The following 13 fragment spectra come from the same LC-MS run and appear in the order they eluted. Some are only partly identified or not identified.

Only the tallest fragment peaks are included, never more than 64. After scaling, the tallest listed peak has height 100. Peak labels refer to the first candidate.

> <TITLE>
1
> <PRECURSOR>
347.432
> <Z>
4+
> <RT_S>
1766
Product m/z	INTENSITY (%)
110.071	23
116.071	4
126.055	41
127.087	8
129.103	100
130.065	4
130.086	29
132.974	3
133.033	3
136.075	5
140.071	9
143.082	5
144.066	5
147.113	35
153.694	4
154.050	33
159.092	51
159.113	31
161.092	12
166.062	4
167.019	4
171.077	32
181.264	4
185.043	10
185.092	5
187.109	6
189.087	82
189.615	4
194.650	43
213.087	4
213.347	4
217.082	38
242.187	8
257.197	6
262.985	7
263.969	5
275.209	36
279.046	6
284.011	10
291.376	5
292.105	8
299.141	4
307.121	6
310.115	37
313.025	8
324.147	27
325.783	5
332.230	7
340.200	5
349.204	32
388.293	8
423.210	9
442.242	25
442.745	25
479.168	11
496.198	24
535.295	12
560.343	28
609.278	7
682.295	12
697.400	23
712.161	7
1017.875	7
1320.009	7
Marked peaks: y1 = 147.11; y2 = 275.21; y3 = 388.29; y3++ = 194.65; y5 = 560.34; y6 = 697.40; y6++ = 349.20; y7++ = 442.24; y9++ = 535.30; b2 = 217.08; y1-H2O = 129.10; y1-NH3 = 130.09; y2-H2O = 257.20; y6-H2O++ = 340.20; a2 = 189.09; internal SV-CO = 159.11; internal SV = 187.11; internal IK = 242.19; internal HGD = 310.12; internal WH = 324.15; internal WHGD = 496.20; imm H = 110.07; imm W = 159.09; y7++ M+1 = 442.75
What it could be:
- SQ[Deamidated]TSVWHGDIKK (99%)
Molecular formula: C61H95N17O20
Explained intensity: 69%
Protein match: E3 ubiquitin-protein ligase TRIM69 (TRIM69, Q86WT6)
Neutral mass: 1385.699 Da

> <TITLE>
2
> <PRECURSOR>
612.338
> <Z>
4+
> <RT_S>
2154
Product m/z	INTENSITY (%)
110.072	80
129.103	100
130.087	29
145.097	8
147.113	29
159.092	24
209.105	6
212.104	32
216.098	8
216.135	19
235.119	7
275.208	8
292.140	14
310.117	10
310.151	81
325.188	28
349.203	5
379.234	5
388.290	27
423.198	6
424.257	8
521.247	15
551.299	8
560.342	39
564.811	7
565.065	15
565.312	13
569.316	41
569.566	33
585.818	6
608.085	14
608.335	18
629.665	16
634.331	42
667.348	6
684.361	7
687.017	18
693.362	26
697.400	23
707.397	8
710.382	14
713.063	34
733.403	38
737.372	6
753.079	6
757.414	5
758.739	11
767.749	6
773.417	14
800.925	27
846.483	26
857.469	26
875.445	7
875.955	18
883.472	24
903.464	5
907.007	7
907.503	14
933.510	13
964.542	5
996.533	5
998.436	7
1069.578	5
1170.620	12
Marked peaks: y1 = 147.11; y2 = 275.21; y3 = 388.29; y5 = 560.34; y6 = 697.40; y6++ = 349.20; y7 = 883.47; y9 = 1069.58; y10 = 1170.62; y10++ = 585.82; y12++ = 693.36; y13++ = 757.41; y14++ = 800.93; y15++ = 857.47; y16++ = 907.01; y19+++ = 713.06; y20++++ = 569.32; b3 = 310.15; b5 = 521.25; b6 = 634.33; b7 = 733.40; b8 = 846.48; b9 = 933.51; b17+++ = 629.67; b19+++ = 687.02; y1-H2O = 129.10; y1-NH3 = 130.09; y8-H2O = 964.54; y12-H2O++ = 684.36; b3-H2O = 292.14; b15-H2O++ = 773.42; a2 = 145.10; parent-NH3++++ = 608.09; internal AH = 209.11; internal PN = 212.10; internal SQ = 216.10; internal SK = 216.14; internal HP = 235.12; internal HGD = 310.12; internal PNL = 325.19; internal HGDI = 423.20; internal PNLV = 424.26; imm H = 110.07; imm W = 159.09; y20++++ M+1 = 569.57; parent-NH3++++ M+1 = 608.34; y16++ M+1 = 907.50
What it could be:
- TAHPNLVLSKSQTSVWHGDIKK (99%)
Molecular formula: C109H176N32O32
Explained intensity: 88%
Protein match: E3 ubiquitin-protein ligase TRIM69 (TRIM69, Q86WT6)
Neutral mass: 2445.323 Da

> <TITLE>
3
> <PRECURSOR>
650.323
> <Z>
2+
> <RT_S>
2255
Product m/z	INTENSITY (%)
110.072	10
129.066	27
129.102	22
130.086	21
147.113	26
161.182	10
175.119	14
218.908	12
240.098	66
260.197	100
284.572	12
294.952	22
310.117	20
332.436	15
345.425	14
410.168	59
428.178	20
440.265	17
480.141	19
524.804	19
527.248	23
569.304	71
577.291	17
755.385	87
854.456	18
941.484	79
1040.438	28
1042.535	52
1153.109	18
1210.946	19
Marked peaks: y1 = 147.11; y2 = 260.20; y5 = 569.30; y6 = 755.39; y7 = 854.46; y8 = 941.48; y9 = 1042.54; b9 = 1040.44; y1-H2O = 129.10; y1-NH3 = 130.09; y10-NH3++ = 577.29; b2-H2O = 240.10; b4-H2O = 428.18; b5-H2O = 527.25; internal HGD = 310.12; imm H = 110.07
What it could be:
- [Acetyl]-SQTSVWHGDIK (99%)
Molecular formula: C57H86N16O19
Explained intensity: 71%
Protein match: E3 ubiquitin-protein ligase TRIM69 (TRIM69, Q86WT6)
Neutral mass: 1298.631 Da

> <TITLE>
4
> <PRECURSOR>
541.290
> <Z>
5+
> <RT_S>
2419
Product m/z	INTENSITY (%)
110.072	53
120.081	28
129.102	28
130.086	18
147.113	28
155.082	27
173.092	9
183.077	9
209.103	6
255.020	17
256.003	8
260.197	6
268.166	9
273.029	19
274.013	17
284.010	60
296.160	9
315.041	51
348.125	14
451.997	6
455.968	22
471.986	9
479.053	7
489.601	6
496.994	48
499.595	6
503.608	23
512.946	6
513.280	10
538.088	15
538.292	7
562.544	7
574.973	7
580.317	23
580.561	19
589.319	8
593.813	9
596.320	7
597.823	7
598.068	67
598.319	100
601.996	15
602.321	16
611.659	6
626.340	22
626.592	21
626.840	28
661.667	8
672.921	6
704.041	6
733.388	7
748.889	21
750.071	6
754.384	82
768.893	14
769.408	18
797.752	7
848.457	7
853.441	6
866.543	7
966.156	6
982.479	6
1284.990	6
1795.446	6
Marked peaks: y1 = 147.11; y2 = 260.20; y6 = 754.38; y12++ = 748.89; y12+++ = 499.60; y17+++ = 704.04; y1-H2O = 129.10; y1-NH3 = 130.09; b2-H2O = 183.08; b3-H2O = 296.16; a2 = 173.09; internal SME = 348.13; imm H = 110.07; imm F = 120.08
What it could be:
- EAIAAHKEN[Deamidated]KLHLQQHVSMEFLK (55%)
- EAIAAHKENKLHLQQHVSMEFLK as its M+1 isotope (30%)
Protein match: E3 ubiquitin-protein ligase TRIM69 (TRIM69, Q86WT6)
Neutral mass: 2701.414 Da

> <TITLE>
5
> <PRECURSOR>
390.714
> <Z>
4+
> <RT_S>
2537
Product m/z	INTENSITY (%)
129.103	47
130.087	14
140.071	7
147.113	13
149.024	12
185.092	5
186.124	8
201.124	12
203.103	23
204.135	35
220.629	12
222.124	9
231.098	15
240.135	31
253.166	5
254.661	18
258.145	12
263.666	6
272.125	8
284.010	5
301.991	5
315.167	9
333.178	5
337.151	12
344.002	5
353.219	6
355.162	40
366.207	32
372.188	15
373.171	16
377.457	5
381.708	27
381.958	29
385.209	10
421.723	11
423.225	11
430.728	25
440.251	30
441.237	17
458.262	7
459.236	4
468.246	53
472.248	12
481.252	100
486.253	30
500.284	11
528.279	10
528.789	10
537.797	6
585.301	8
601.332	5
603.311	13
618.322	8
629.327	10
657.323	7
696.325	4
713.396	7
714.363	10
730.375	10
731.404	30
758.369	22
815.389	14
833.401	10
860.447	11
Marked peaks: y1 = 147.11; y2 = 204.14; y3 = 333.18; y5 = 618.32; y6 = 731.40; y6++ = 366.21; y7 = 860.45; y7++ = 430.73; y8++ = 481.25; y9++ = 537.80; b2 = 258.15; b3 = 373.17; b4 = 486.25; y1-H2O = 129.10; y1-NH3 = 130.09; y2-H2O = 186.12; y3-H2O = 315.17; y6-H2O = 713.40; y7-H2O++ = 421.72; y8-H2O++ = 472.25; y9-H2O++ = 528.79; b2-H2O = 240.14; b3-H2O = 355.16; b4-H2O = 468.25; a4 = 458.26; internal TE-CO = 203.10; internal TE = 231.10; internal TELR = 500.28; internal ELRE = 528.28
What it could be:
- EKDILTELREEGK (99%)
Molecular formula: C66H114N18O25
Explained intensity: 62%
Protein match: E3 ubiquitin-protein ligase TRIM69 (TRIM69, Q86WT6)
Neutral mass: 1558.827 Da

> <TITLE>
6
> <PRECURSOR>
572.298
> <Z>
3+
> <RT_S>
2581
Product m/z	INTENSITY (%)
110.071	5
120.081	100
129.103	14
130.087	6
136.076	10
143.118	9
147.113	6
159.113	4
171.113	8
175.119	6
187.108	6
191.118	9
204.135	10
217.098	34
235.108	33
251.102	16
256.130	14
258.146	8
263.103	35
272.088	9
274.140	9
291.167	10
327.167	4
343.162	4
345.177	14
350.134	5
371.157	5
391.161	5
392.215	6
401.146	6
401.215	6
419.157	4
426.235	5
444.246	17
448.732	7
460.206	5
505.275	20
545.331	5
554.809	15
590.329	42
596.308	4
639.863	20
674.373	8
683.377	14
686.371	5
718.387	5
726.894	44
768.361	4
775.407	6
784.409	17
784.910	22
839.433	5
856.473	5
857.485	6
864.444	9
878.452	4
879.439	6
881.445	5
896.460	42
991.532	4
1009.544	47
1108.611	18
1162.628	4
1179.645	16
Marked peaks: y1 = 147.11; y2 = 204.14; y3 = 291.17; y4 = 392.22; y6 = 596.31; y8 = 839.43; y9 = 896.46; y9++ = 448.73; y10 = 1009.54; y10++ = 505.28; y11 = 1108.61; y11++ = 554.81; y12 = 1179.65; y12++ = 590.33; y13++ = 639.86; y14++ = 683.38; y15++ = 726.89; y16++ = 784.41; b2 = 263.10; b3 = 350.13; y1-H2O = 129.10; y1-NH3 = 130.09; y2-NH3 = 187.11; y3-NH3 = 274.14; y9-H2O = 878.45; y9-NH3 = 879.44; y10-H2O = 991.53; y12-NH3 = 1162.63; y14-H2O++ = 674.37; y15-NH3++ = 718.39; y16-H2O++ = 775.41; b4-H2O = 419.16; a2 = 235.11; internal VA-CO = 143.12; internal VA = 171.11; internal SVA = 258.15; internal SSVA = 345.18; imm F = 120.08; y16++ M+1 = 784.91
What it could be:
- FDSSVAVLGSRGFTSGK (99%)
Molecular formula: C75H119N21O25
Explained intensity: 76%
Protein match: E3 ubiquitin-protein ligase TRIM69 (TRIM69, Q86WT6)
Neutral mass: 1713.872 Da

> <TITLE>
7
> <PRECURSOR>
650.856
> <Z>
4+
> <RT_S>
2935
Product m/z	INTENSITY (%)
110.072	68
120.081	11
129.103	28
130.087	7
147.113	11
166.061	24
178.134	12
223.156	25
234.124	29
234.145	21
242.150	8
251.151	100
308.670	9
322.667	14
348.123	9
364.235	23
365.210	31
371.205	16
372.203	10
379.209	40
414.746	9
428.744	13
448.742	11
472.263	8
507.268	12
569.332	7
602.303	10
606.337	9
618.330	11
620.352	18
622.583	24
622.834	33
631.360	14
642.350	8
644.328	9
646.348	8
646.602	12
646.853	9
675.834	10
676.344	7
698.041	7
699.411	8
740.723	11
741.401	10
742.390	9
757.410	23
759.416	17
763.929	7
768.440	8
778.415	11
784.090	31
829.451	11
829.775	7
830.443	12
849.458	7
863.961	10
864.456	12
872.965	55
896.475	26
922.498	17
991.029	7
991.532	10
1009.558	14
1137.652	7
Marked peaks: y1 = 147.11; y2 = 234.15; y3 = 371.21; y5 = 631.36; y6 = 759.42; y7 = 896.48; y7++ = 448.74; y8 = 1009.56; y9 = 1137.65; y9++ = 569.33; y11++ = 699.41; y12++ = 763.93; y13++ = 829.45; y14++ = 872.97; y15++ = 922.50; y16++ = 991.03; y19+++ = 784.09; y20+++ = 829.78; y20++++ = 622.58; b2 = 251.15; b3 = 364.24; b5 = 620.35; b6 = 757.41; b6++ = 379.21; b7++ = 428.74; b8++ = 472.26; b10++ = 602.30; b11++ = 675.83; y1-H2O = 129.10; y1-NH3 = 130.09; y6-H2O = 741.40; y6-NH3 = 742.39; y14-H2O++ = 863.96; y14-NH3++ = 864.46; a2 = 223.16; parent-H2O++++ = 646.35; parent-NH3++++ = 646.60; internal LQ = 242.15; internal SME = 348.12; internal HLQQ = 507.27; imm H = 110.07; imm F = 120.08; y20++++ M+1 = 622.83; parent-NH3++++ M+1 = 646.85; y16++ M+1 = 991.53
What it could be:
- LHLQQHVSMEFLKLHQFLHSK (99%)
Molecular formula: C120H186N34O29S
Explained intensity: 78%
Protein match: E3 ubiquitin-protein ligase TRIM69 (TRIM69, Q86WT6)
Neutral mass: 2599.395 Da

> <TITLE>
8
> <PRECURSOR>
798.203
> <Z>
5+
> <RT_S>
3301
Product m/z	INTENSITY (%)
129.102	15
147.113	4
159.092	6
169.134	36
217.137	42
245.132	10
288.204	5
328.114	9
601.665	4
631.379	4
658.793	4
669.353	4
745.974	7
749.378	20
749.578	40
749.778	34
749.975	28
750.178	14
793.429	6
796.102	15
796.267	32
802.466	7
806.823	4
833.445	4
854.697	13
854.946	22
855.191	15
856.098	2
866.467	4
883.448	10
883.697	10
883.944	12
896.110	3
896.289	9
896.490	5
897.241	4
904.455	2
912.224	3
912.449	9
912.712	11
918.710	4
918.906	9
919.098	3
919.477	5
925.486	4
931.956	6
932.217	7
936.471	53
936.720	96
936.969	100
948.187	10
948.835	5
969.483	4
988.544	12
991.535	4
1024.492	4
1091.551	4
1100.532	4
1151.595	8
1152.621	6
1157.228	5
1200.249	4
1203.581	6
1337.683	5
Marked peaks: y1 = 147.11; y7 = 802.47; y8 = 988.54; y10 = 1337.68; y10++ = 669.35; y22+++ = 833.45; y23+++ = 866.47; y33^5 = 749.38; b2 = 245.13; y1-H2O = 129.10; a2 = 217.14; imm W = 159.09; y33^5 M+1 = 749.58; y33^5 M+2 = 749.78; y33^5 M+3 = 749.98
What it could be:
- IMPDDPERFDSSVAVLGSRGFTSGKWYWEVEVAKK (60%)
Neutral mass: 3985.979 Da

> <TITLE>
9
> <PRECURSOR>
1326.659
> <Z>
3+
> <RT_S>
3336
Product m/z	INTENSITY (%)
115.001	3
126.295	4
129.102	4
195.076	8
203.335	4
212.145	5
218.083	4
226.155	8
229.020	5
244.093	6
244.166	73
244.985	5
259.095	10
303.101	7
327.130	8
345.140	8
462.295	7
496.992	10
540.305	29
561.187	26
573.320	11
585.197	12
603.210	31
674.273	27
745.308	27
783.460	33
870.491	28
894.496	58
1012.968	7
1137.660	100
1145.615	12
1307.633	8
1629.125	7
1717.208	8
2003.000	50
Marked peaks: y2 = 244.17; y5 = 573.32; y7 = 783.46; y8 = 870.49; y11 = 1137.66; y1-H2O = 129.10; y2-H2O = 226.16; internal QDT-H2O = 327.13; internal QDT = 345.14; internal PLTLD = 540.31
What it could be:
- LNLGQYKGPIQYM[Oxidation]VWREMQDTLC[Carbamidomethyl]PGLSPLTLDPK (35%)
- LNLGQYKGPIQYMVWREM[Oxidation]QDTLC[Carbamidomethyl]PGLSPLTLDPK (25%)
Neutral mass: 3976.955 Da

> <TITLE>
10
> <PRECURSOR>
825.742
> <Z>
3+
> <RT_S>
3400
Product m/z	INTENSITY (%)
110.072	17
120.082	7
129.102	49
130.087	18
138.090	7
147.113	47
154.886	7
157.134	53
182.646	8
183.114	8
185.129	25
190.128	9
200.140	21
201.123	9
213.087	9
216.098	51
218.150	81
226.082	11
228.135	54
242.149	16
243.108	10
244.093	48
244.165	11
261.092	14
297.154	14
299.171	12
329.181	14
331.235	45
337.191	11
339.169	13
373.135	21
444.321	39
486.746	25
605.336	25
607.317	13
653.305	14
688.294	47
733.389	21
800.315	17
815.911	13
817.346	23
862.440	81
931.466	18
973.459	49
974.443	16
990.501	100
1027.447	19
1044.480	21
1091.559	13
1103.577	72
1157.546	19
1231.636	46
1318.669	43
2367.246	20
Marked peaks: y1 = 147.11; y2 = 218.15; y3 = 331.24; y4 = 444.32; y6 = 733.39; y7 = 862.44; y8 = 990.50; y9 = 1103.58; y10 = 1231.64; y11 = 1318.67; b2 = 185.13; b3 = 299.17; b6 = 688.29; b7 = 817.35; b9 = 1044.48; b10 = 1157.55; y1-H2O = 129.10; y1-NH3 = 130.09; y2-H2O = 200.14; y2-NH3 = 201.12; y8-NH3 = 973.46; y8-H2O++ = 486.75; y10-H2O++ = 607.32; b7-NH3 = 800.32; b9-NH3 = 1027.45; a2 = 157.13; internal SQ = 216.10; internal NE-H2O = 226.08; internal LN = 228.14; internal QL = 242.15; internal NE = 244.09; internal EM = 261.09; internal LSQ = 329.18; internal NEE = 373.14
What it could be:
- ALNEEMELNLSQLQEQ[Deamidated]C[Carbamidomethyl]LLAK (99%)
Molecular formula: C104H175N27O38S2
Explained intensity: 83%
Protein match: E3 ubiquitin-protein ligase TRIM69 (TRIM69, Q86WT6)
Neutral mass: 2474.204 Da

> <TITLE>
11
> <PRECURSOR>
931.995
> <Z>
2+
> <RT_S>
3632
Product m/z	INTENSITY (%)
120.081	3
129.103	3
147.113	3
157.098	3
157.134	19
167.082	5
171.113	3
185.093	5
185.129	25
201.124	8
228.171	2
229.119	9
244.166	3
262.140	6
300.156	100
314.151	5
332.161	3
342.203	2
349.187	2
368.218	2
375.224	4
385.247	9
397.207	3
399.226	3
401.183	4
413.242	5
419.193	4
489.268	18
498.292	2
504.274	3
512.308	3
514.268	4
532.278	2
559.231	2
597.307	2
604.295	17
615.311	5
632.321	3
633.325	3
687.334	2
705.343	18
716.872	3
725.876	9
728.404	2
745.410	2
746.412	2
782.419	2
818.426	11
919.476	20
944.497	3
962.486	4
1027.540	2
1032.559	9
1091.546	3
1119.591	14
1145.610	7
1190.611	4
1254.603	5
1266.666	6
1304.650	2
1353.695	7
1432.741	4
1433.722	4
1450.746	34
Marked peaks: y1 = 147.11; y2 = 262.14; y3 = 375.22; y4 = 489.27; y5 = 604.30; y6 = 705.34; y7 = 818.43; y8 = 919.48; y9 = 1032.56; y10 = 1119.59; y11 = 1266.67; y12 = 1353.70; y13 = 1450.75; y13++ = 725.88; y14++ = 782.42; b2 = 185.13; b3 = 300.16; b4 = 413.24; y1-H2O = 129.10; y6-H2O = 687.33; y13-H2O = 1432.74; y13-NH3 = 1433.72; y13-H2O++ = 716.87; b10-H2O = 1027.54; a2 = 157.13; a4 = 385.25; internal PS-CO = 157.10; internal PS-H2O = 167.08; internal PS = 185.09; internal SL = 201.12; internal LD = 229.12; internal PSF-H2O = 314.15; internal PSF = 332.16; internal LDL = 342.20; internal PSFS = 419.19; internal PSFSL = 532.28; internal PSFSLT = 633.33; imm F = 120.08
What it could be:
- ALDLPSFSLTLTN[Deamidated]NLDK (95%)
Molecular formula: C83H135N19O29
Explained intensity: 84%
Protein match: E3 ubiquitin-protein ligase TRIM69 (TRIM69, Q86WT6)
Neutral mass: 1861.975 Da

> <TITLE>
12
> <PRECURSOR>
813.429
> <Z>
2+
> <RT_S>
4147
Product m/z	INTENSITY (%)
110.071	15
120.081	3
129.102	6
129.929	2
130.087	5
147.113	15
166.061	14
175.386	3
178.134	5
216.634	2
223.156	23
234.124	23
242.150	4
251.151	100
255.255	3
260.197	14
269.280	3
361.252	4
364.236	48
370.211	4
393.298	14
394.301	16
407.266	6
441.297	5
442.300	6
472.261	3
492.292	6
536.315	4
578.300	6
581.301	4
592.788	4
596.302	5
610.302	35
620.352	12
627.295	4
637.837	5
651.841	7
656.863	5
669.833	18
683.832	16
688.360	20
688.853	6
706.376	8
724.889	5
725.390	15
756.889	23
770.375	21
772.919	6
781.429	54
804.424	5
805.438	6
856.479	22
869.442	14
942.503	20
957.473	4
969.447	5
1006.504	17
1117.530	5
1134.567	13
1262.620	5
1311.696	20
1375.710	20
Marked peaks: y1 = 147.11; y2 = 260.20; y3 = 407.27; y4 = 536.32; y6 = 770.38; y7 = 869.44; y8 = 1006.50; y9 = 1134.57; y10 = 1262.62; y11 = 1375.71; y11++ = 688.36; y12++ = 756.89; b2 = 251.15; b3 = 364.24; b4 = 492.29; b5 = 620.35; b7 = 856.48; b8++ = 472.26; b10++ = 610.30; b11++ = 683.83; y1-H2O = 129.10; y1-NH3 = 130.09; y6-CH4SO = 706.38; y8-CH4SO = 942.50; y9-NH3 = 1117.53; y12-CH4SO++ = 724.89; a2 = 223.16; parent-CH4SO++ = 781.43; parent-H2O++ = 804.42; internal LQ = 242.15; internal LQQ = 370.21; imm H = 110.07; imm F = 120.08
What it could be:
- LHLQQHVSM[Oxidation]EFLK (99%)
Molecular formula: C73H116N20O20S
Explained intensity: 72%
Protein match: E3 ubiquitin-protein ligase TRIM69 (TRIM69, Q86WT6)
Neutral mass: 1624.843 Da

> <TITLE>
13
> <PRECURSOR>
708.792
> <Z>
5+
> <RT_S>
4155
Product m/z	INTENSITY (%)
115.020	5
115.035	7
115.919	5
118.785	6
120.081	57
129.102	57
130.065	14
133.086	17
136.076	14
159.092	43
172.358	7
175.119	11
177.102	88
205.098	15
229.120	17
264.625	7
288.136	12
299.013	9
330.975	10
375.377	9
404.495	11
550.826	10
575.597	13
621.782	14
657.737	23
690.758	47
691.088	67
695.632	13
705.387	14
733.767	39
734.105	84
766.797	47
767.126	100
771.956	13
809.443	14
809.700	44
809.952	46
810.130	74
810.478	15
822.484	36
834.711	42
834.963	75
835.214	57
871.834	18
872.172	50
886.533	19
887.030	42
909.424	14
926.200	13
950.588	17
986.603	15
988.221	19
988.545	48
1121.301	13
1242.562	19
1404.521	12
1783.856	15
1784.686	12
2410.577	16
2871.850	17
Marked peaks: y1 = 175.12; y13++ = 771.96; y14++ = 822.48; y15++ = 886.53; y16++ = 950.59; y17+++ = 657.74; y18+++ = 690.76; y19+++ = 733.77; y20+++ = 766.80; y22+++ = 871.83; y23+++ = 926.20; y24+++ = 988.22; b2 = 205.10; b10 = 1242.56; b10++ = 621.78; b3-H2O = 288.14; b8-H2O = 909.42; a2 = 177.10; parent-NH3^5 = 705.39; imm F = 120.08; imm Y = 136.08; imm W = 159.09; y18+++ M+1 = 691.09; y19+++ M+1 = 734.11; y20+++ M+1 = 767.13; y22+++ M+1 = 872.17
What it could be:
- GFTSGKWYWEVEVAKKTKWTVGVVRESIIR (90%)
Molecular formula: C166H255N43O43
Explained intensity: 54%
Protein match: E3 ubiquitin-protein ligase TRIM69 (TRIM69, Q86WT6)
Neutral mass: 3538.924 Da

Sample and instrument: This one is from Homo sapiens. Digestion was done with trypsin. For these spectra the fragmentation method was HCD.